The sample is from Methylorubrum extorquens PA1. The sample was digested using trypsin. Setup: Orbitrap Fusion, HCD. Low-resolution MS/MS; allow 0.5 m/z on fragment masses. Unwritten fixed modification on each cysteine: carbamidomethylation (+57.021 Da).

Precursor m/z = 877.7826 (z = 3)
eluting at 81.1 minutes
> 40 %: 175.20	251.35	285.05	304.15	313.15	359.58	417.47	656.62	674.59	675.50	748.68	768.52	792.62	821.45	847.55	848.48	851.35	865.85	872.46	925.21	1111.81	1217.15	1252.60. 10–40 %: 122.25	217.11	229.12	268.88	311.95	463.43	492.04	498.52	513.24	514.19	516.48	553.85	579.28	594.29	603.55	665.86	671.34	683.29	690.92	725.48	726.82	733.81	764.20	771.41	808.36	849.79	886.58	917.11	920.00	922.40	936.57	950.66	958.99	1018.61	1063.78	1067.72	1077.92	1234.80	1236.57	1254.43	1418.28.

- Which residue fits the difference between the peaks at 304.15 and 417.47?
  gap=113.32; residue=leucine or isoleucine (L/I); residue mass=113.08

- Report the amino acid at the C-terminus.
  Arginine (R)

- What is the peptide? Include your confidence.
  AAGLVNAKPWNGSLSESQFAWLER
Confidence: near certain, 98%

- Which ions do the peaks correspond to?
  y1 175.20, y2 304.15, y3 417.47, y4 603.55, y5 674.59, y6 821.45, y10 1252.60, y12(2+) 726.82, b4 313.15, b8 725.48, b15(2+) 733.81

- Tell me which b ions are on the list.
  b4, b8 and b15.

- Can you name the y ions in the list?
  y1, y2, y3, y4, y5, y6, y10 and y12.

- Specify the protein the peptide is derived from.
  Metallophosphoesterase (KEC54_14405, A0AAX3W8Q7), residues 170 to 193 (not unique: other genes encoding it, 1).